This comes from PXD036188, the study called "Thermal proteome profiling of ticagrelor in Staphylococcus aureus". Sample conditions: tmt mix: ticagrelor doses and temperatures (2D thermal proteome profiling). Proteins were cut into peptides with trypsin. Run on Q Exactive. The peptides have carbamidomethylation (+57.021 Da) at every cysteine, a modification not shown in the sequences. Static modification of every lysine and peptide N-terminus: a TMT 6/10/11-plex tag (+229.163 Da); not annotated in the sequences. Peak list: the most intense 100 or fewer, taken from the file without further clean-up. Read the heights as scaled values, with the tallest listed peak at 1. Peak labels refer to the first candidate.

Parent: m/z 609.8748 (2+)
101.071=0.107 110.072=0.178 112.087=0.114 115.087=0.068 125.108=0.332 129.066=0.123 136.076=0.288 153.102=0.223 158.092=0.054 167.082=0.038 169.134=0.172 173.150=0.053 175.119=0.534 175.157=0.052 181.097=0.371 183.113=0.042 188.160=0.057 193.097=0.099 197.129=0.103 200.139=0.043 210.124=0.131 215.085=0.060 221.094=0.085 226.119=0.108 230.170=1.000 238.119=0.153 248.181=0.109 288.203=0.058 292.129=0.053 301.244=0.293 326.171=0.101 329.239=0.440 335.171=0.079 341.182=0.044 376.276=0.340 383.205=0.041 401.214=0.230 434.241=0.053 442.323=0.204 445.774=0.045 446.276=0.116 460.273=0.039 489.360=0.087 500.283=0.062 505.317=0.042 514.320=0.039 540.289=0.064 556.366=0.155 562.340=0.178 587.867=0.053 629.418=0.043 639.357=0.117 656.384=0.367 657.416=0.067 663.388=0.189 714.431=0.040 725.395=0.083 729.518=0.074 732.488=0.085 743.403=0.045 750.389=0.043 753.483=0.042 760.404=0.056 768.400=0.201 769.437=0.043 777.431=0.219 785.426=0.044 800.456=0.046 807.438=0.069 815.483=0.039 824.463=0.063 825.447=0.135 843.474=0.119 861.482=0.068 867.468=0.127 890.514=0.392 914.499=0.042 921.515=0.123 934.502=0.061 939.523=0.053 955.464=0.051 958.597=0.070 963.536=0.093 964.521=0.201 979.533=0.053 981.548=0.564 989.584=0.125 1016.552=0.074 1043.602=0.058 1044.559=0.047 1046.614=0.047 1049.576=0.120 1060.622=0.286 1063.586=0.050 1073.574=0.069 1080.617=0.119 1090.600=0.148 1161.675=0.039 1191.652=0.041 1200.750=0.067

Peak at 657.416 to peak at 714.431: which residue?
The gap equals 57.015 and corresponds to glycine (G), which has a residue mass of 57.021.

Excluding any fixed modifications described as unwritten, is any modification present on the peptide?
None to report.

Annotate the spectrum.
  376.276 y1
  505.317 y2
  562.340 y3
  663.388 y4
  777.431 y5
  890.514 y6
  329.239 b1
  442.323 b2
  556.366 b3
  657.416 b4
  714.431 b5
  843.474 b6
  760.404 y5-17
  301.244 a1
  629.418 a4
  815.483 a6
  230.170 cleaved tag

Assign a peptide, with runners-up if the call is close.
1. VLNTGEK: 0.99

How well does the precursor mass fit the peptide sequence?
We calculate m/z 609.8765, so the error is -2.9 ppm.

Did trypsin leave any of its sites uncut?
Zero.